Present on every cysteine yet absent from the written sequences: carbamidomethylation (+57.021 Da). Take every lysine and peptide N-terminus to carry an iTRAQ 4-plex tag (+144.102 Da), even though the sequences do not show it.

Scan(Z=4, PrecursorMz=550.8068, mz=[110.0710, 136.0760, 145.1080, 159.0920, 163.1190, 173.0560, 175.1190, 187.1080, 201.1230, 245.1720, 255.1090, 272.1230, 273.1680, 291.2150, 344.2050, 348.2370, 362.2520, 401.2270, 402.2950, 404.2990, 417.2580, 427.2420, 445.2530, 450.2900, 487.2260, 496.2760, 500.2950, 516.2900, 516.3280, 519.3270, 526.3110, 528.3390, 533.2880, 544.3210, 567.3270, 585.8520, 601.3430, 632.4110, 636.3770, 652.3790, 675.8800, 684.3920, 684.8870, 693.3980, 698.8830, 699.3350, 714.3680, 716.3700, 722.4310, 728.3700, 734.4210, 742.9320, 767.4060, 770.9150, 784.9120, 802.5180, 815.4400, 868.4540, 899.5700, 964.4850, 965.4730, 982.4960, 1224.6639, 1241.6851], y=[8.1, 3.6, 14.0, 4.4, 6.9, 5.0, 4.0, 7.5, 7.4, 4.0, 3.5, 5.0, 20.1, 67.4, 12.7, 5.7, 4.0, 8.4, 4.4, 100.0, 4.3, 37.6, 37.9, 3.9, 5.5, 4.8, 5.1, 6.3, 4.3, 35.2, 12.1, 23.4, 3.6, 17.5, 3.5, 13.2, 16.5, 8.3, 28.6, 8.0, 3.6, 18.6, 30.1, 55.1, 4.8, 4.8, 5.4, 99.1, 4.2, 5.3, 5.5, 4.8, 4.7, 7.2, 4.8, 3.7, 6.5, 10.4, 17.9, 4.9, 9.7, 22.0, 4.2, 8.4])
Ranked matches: {"QATVGDVNTDRPGLLDLK": "99%"}
Mods: only the fixed ones | Theoretical neutral mass: 2199.2103 Da | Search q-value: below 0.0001 | Species: Mus musculus | Observed mass: 2199.198 Da
Explained peaks: 291.22 is y1 +K, 404.30 is y2 +L, 519.33 is y3 +D, 632.41 is y4 +L, 802.52 is y6 +GL, 899.57 is y7 +P, 450.29 is y7^2+, 528.34 is y8^2+ +R, 585.85 is y9^2+ +D, 636.38 is y10^2+ +T, 693.40 is y11^2+ +N, 742.93 is y12^2+ +V, 273.17 is b1 +Q, 344.21 is b2 +A, 445.25 is b3 +T, 544.32 is b4 +V, 601.34 is b5 +G, 716.37 is b6 +D, 815.44 is b7 +V, 728.37 is b13^2+, 784.91 is b14^2+ +L, 684.39 is y11-18^2+, 684.89 is y11-17^2+, 734.42 is y12-17^2+, 427.24 is b3-18, 526.31 is b4-18, 245.17 is a1, 417.26 is a3, 516.33 is a4, 173.06 is internal-GD, 201.12 is internal-TV, 272.12 is internal-VGD, 487.23 is internal-NTDR, 496.28 is internal-PGLLD, 145.11 is cleaved tag

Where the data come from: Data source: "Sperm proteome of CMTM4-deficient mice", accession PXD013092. This one is from Mus musculus. The digest was prepared with trypsin. The data come from Q Exactive.